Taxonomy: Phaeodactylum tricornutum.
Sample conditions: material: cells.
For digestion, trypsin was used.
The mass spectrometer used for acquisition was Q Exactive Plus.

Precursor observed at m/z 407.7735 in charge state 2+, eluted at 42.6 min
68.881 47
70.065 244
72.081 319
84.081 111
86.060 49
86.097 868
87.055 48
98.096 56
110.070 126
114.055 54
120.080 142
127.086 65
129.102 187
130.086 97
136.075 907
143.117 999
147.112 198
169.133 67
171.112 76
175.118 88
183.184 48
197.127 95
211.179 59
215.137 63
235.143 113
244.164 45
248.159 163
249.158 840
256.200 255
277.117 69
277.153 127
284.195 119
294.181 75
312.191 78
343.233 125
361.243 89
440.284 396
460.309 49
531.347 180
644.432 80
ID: [Carbamidomethyl]-LLAVLTK [high]
Modified residues: carbamidomethylation on the N-terminus
Calculated monoisotopic mass: 813.5324 Da
Precursor mass error: +0.1 ppm
Cleavages seen: 6 of 6
Residues whose order the peaks leave open: none
Explained peaks: 72.081 = imm. V, 84.081 = imm. K-NH3, 86.097 = imm. L/I, 129.102 = y1-H2O, 130.086 = y1-NH3, 143.117 = a1, 147.112 = y1, 171.112 = b1, 197.127 = internal LT-H2O, 215.137 = internal LT, 248.159 = y2, 256.200 = a2, 284.195 = b2, 343.233 = y3-H2O, 361.243 = y3, 460.309 = y4, 531.347 = y5, 644.432 = y6